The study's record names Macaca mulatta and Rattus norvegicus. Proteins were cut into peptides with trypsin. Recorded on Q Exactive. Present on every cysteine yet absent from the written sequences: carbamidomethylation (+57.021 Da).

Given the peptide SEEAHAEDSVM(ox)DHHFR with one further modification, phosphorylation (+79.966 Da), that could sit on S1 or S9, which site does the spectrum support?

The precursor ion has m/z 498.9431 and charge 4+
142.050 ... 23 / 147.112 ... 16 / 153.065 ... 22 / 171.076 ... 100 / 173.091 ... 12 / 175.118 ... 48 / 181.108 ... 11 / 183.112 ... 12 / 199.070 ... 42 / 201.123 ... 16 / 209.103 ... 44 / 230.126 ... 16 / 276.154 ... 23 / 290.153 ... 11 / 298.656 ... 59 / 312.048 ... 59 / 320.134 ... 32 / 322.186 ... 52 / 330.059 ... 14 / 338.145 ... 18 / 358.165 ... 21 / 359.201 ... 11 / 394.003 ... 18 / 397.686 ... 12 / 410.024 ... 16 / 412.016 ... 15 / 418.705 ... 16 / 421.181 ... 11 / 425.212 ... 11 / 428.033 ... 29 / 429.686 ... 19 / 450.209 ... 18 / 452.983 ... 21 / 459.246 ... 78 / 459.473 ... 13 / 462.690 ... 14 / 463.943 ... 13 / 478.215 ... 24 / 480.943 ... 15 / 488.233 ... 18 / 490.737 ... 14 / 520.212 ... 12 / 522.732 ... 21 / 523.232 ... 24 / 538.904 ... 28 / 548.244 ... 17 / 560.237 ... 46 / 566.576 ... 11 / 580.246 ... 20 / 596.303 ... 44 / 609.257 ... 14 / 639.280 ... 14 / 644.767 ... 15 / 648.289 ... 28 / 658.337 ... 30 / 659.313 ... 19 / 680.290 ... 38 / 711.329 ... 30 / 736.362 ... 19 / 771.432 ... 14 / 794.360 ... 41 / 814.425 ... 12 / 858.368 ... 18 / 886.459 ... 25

The site is S1: S(ph)EEAHAEDSVM(ox)DHHFR. For y8^2 at 522.732, y13^3 at 523.232 and y11^2 at 680.290, S1 gives a match and placement on S9 gives none.

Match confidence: firm, 99%
Labelled peaks: 459.246 -> y3; 298.656 -> y4^2; 322.186 -> y2; 175.118 -> y1; 596.303 -> y4; 199.070 -> b2-98; 680.290 -> y11^2; 320.134 -> internal EAH-18; 711.329 -> y5; 648.289 -> y11-64^2; 523.232 -> y13^3; 522.732 -> y8^2; 580.246 -> y9^2; 429.686 -> y6^2; 338.145 -> internal EAH; 858.368 -> y6; 230.126 -> y3^2; 644.767 -> y10^2; 490.737 -> y8-64^2; 609.257 -> y15^3; 397.686 -> y6-64^2